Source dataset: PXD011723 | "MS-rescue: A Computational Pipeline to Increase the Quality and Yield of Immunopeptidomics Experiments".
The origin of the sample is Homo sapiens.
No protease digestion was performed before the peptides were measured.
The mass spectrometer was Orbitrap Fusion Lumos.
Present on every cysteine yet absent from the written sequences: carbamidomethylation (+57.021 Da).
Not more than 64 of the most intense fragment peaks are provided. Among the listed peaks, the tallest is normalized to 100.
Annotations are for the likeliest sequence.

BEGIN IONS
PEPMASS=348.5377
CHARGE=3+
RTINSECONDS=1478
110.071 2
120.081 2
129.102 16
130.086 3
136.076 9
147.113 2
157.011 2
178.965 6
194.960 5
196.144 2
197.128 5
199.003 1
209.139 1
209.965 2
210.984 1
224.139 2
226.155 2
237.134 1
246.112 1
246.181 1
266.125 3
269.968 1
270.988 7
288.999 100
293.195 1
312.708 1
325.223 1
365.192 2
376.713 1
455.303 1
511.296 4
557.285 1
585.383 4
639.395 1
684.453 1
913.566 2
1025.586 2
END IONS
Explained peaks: 129.102 = y1-H2O; 136.076 = Imm-Y; 511.296 = y5; 130.086 = y1-NH3; 147.113 = y1; 110.071 = Imm-H; 224.139 = b2-H2O; 246.181 = y2; 639.395 = y6
Interpretation: QLYKGAHVK
Chance of being right: 90%
Modifications: none
Mass error: -1.0 ppm
Matched intensity: 20%
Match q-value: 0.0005
Taxon: Homo sapiens
Order not fixed by the main ion series: Q1-Y3, G5-H7